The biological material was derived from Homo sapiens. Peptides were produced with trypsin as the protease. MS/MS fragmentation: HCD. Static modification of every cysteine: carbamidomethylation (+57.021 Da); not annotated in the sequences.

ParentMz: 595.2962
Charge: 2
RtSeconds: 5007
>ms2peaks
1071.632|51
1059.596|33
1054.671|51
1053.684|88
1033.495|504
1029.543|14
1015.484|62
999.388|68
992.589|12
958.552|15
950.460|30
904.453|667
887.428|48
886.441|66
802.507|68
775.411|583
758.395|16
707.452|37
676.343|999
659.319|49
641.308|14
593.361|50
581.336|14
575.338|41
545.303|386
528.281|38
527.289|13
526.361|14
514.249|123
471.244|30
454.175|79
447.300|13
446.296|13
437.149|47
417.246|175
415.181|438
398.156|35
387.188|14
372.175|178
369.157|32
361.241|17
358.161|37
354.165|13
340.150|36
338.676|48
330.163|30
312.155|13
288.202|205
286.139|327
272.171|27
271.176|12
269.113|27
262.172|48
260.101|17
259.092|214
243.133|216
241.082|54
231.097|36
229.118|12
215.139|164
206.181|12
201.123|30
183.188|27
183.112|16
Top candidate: [Carbamyl]-LEEVMQELR [confident]
Chemical formula: C49H84N14O18S; Error: -2.5 ppm; Bond coverage: 7 of 8; Species: Homo sapiens
Assigned peaks: int EV-CO (201.123), int EL-CO (215.139), int EV (229.118), int EE-CO (231.097), int EE-H2O (241.082), int EL (243.133), int EE (259.092), y2-NH3 (271.176), b2 (286.139), y2 (288.202), y5-NH3^2 (330.163), y5^2 (338.676), int EEV-H2O (340.150), int EEV (358.161), a3 (387.188), b3 (415.181), y3 (417.246), b4 (514.249), y4-H2O (527.289), y4-NH3 (528.281), y4 (545.303), y5-NH3 (659.319), y5 (676.343), y6 (775.411), y7-H2O (886.441), y7-NH3 (887.428), y7 (904.453), y8 (1033.495)